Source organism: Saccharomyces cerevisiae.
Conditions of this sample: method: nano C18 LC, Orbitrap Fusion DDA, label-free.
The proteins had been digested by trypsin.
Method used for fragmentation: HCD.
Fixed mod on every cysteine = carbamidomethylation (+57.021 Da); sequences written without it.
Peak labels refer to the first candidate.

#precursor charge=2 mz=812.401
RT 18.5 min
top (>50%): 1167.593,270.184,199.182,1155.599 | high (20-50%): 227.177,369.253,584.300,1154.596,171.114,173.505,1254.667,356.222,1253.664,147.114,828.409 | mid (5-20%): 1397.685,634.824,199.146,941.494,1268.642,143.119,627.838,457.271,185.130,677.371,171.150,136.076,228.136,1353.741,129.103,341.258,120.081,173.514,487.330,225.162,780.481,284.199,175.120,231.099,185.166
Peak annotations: -
First choice: unidentified